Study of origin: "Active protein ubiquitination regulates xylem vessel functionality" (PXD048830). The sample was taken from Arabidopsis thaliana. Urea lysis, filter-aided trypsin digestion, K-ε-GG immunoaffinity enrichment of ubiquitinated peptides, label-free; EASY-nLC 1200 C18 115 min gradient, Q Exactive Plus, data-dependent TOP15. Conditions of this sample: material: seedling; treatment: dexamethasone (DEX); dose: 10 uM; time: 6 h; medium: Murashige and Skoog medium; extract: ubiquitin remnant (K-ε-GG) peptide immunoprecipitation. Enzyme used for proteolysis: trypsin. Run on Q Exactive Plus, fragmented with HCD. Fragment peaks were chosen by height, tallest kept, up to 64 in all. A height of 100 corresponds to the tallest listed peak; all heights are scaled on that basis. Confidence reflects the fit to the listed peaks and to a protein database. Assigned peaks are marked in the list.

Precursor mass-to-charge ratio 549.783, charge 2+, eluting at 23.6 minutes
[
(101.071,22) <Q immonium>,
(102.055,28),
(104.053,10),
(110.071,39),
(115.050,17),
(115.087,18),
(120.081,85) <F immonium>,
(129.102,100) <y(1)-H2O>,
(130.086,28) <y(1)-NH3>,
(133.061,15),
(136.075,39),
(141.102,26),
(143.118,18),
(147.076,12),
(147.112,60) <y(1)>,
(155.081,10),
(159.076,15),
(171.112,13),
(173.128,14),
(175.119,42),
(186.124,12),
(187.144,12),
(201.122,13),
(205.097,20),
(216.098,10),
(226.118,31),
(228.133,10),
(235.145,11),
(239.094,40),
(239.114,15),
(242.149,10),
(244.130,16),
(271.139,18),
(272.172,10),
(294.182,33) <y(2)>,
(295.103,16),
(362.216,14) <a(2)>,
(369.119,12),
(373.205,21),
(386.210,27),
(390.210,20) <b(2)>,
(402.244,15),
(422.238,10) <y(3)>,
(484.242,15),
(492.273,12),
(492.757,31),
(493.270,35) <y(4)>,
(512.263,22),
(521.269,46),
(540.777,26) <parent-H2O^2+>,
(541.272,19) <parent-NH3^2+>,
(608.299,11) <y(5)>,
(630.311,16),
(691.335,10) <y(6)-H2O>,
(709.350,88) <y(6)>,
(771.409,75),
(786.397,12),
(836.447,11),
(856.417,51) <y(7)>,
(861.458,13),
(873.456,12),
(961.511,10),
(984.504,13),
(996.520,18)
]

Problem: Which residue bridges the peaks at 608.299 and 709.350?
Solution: The distance between the peaks is 101.051, which fits the residue mass of threonine (T), 101.048.

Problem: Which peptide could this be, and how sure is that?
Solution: K(+114.04)FTDAQFK
How sure: very high, 99%

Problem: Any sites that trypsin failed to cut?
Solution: Missed sites: 0.

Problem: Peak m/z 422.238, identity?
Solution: That peak, m/z 422.238, is y(3): the last 3 residues (QFK), charge 1+.

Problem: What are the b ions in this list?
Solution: b2.